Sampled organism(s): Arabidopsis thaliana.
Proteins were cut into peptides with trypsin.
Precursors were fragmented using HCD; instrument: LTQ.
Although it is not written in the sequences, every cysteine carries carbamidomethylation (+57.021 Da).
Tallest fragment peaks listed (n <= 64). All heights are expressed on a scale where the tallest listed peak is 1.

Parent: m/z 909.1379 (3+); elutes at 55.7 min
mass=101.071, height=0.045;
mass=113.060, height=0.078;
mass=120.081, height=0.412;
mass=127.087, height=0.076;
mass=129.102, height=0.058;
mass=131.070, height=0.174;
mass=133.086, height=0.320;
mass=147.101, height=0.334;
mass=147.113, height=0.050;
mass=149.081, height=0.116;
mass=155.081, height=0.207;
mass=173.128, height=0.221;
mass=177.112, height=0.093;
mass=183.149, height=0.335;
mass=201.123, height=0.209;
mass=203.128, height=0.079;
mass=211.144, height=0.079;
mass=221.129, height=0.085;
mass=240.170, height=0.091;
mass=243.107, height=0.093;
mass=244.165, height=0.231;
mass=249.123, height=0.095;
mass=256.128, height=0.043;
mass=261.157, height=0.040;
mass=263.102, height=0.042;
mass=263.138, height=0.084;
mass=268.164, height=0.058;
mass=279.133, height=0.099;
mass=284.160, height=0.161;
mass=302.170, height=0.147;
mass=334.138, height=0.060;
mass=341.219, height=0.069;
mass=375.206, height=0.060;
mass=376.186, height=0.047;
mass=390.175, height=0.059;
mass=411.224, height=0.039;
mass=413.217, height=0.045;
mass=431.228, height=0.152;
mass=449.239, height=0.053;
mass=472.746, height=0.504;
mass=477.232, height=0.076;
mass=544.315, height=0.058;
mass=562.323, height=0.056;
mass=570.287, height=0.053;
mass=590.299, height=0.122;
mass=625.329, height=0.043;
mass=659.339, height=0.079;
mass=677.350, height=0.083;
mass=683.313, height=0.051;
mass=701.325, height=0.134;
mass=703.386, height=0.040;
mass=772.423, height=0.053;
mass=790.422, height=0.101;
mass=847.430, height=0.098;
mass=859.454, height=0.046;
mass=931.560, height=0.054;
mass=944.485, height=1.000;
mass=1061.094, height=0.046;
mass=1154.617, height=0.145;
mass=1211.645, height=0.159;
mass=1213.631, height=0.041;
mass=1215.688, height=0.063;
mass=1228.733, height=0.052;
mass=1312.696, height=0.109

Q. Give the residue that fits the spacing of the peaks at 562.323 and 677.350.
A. The distance between the peaks is 115.027, which fits the residue mass of aspartate (D), 115.027.

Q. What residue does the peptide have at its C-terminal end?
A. Lysine [K].

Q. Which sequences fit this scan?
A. SLTFLDLSFNQFTGPIPGSLSQMPK (confident)

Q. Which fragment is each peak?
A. y9 (944.485); y9^2 (472.746); imm F (120.081); int PI-28 (183.149); y2 (244.165); a2 (173.128); b2 (201.123); int GP (155.081); b3-18 (284.160); y12 (1211.645); b4-18 (431.228); b3 (302.170); y11 (1154.617); y5 (590.299); y13 (1312.696); y8 (847.430); int TF (249.123); int NQ (243.107); int TF-28 (221.129); b6 (677.350); b6-18 (659.339); int PI (211.144); int GP-28 (127.087); int TFLD (477.232); y3 (375.206); int FNQ (390.175); y1-18 (129.102); b5-18 (544.315); int GPI (268.164); b5 (562.323); int PGSLSQ (570.287); b7-18 (772.423); b4 (449.239); y1 (147.113); int FLD (376.186); b8-18 (859.454); imm Q (101.071); int TGP (256.128); y6 (703.386); int FL (261.157)